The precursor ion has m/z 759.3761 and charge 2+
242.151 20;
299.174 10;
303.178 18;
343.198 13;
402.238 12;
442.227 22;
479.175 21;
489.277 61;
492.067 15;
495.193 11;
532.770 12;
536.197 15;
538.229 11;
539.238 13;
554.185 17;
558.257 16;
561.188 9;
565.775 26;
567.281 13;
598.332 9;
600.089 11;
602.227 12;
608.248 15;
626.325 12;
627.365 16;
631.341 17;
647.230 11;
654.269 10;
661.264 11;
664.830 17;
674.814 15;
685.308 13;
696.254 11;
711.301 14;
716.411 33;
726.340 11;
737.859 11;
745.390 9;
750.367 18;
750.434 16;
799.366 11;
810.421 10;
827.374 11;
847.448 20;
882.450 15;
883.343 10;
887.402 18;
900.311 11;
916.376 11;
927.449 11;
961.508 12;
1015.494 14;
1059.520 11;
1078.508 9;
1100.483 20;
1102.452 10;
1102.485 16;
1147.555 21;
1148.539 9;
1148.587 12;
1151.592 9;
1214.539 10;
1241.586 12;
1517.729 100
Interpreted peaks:
  565.775 y11-NH3++
  442.227 b5
  1147.555 y11
  242.151 b3
  847.448 y8
  303.178 y3
  750.367 precursor-H2O++
  654.269 b7-NH3
Top candidate: LGAEADNM[Oxidation]NIAVGAR - probable, 90%
Mods: oxidation on M8
Precursor mass error: +4.8 ppm
Matched intensity: 15%
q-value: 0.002
Measured neutral mass: 1516.738 Da
Order taken from the database: L1-A3, D6-N7, M8-V12, G13-R15

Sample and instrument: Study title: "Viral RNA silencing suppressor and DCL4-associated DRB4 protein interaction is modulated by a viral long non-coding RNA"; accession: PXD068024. The sample was taken from Nicotiana benthamiana. Experimental condition: material: leaf; treatment: TurboID-EYFP-p14 (bait); extract: streptavidin enrichment of biotinylated proteins; dose: 200 µM biotin; time: 40 h post-infiltration plus 6 h biotin; method: timsTOF Pro 2, DDA. The protease used was trypsin.